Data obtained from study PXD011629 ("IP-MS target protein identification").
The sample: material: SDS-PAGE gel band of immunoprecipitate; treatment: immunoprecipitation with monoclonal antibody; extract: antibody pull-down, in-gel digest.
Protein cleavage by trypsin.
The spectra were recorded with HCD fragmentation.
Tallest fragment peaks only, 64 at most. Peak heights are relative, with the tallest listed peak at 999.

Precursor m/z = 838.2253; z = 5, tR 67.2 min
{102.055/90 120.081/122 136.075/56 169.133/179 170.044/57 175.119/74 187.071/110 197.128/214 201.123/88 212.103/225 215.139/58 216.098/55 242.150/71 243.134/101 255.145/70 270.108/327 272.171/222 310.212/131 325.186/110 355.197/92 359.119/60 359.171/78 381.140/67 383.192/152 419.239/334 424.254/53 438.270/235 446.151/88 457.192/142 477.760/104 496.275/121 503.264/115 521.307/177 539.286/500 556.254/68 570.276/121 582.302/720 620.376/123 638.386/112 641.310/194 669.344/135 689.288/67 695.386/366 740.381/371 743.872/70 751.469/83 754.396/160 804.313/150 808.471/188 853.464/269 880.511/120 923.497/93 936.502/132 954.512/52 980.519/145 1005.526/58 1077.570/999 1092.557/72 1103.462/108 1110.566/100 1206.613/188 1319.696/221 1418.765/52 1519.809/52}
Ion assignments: 175.119 y(1), 272.171 y(2), 419.239 y(3), 582.302 y(4), 695.386 y(5), 808.471 y(6), 923.497 y(7), 980.519 y(8), 1077.570 y(9), 539.286 y(9)^2, 1206.613 y(10), 1319.696 y(11), 1418.765 y(12), 1519.809 y(13), 197.128 b(2), 669.344 b(6), 740.381 b(7), 853.464 b(8), 954.512 b(9), 255.145 y(2)-17, 936.502 b(9)-18, 1110.566 b(11)-18, 169.133 a(2), 187.071 internal-GE, 201.123 internal-TV, 212.103 internal-PN, 215.139 internal-LT, 216.098 internal-SQ, 242.150 internal-LQ, 243.134 internal-EL, 270.108 internal-PGD, 310.212 internal-PVL, 359.119 internal-QDD, 359.171 internal-PNF, 383.192 internal-GEPV, 438.270 internal-PVLQ, 446.151 internal-SQDD, 457.192 internal-PTEE, 496.275 internal-PGDLL, 570.276 internal-PTEEL, 638.386 internal-PVLQTV, 641.310 internal-PTEELA, 689.288 internal-PNFSQD, 102.055 E immonium, 120.081 F immonium, 136.075 Y immonium
Possible sequences: {"VPTEELALTSSPNFSQDDLGEPVLQTVLEPGDLLYFPR": 0.99}
Formula: C189H292N44O63
Theoretical neutral mass: 4186.0998 Da
Mass error: -2.3 ppm
Bonds covered: 18 of 37
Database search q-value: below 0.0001
Protein's organism: Homo sapiens
Observed mass: 4186.090 Da
Order taken from the database: V1-P2, T3-L6, S10-Q25